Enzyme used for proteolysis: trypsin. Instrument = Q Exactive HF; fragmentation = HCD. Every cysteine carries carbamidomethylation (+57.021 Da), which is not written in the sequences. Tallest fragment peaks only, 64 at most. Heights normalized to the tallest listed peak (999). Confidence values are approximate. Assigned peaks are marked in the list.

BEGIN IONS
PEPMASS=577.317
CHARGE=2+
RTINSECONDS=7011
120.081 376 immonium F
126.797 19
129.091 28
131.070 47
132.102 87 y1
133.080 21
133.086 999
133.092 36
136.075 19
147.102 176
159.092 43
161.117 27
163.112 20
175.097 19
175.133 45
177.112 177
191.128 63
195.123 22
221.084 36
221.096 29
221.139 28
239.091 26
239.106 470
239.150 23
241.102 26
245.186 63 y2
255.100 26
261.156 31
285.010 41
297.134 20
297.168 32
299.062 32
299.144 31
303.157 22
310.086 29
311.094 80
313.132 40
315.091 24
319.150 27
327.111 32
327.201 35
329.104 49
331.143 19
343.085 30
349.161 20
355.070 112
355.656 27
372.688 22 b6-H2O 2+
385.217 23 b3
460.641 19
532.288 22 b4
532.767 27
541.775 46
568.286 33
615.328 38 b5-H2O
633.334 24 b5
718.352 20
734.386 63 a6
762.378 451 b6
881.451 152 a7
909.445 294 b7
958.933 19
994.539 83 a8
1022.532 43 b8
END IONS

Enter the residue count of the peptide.
9 residues in total.

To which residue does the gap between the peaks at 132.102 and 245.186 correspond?
The match is leucine or isoleucine (L/I): gap 113.084, residue mass 113.084.

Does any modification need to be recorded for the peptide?
None to report.

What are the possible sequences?
RLDFTEFLL
Match confidence: near certain

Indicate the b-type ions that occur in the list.
b3, b4, b5, b6, b7 and b8.

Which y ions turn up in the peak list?
y1 and y2.

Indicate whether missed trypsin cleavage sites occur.
1 skipped, after R1.